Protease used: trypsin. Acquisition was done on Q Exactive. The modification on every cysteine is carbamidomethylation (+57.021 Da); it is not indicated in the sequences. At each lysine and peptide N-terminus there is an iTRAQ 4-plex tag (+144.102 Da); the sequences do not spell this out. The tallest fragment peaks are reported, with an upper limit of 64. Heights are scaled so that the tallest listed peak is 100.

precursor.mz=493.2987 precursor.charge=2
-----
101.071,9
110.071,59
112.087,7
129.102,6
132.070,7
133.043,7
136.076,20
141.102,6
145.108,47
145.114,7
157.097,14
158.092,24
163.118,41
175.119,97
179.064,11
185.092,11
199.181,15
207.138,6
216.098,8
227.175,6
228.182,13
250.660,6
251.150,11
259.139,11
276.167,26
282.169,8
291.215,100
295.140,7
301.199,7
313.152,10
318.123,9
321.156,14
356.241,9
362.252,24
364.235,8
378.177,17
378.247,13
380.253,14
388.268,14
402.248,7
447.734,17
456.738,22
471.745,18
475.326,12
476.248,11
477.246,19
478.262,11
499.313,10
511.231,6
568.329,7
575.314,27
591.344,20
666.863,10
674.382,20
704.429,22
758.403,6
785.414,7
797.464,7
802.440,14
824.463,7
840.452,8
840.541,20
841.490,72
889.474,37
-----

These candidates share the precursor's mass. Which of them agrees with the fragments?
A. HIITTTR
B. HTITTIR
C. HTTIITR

The answer is A. Matched b and y fragment ions: 6 for A, 3 for B and 4 for C.

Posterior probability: 0.95
What each peak is: imm H 110.071 | imm R-NH3 112.087 | cleaved tag 145.108 | y1-NH3 158.092 | y1 175.119 | y2-NH3 259.139 | y2 276.167 | b1 282.169 | y4 478.262 | y5 591.344 | y6 704.429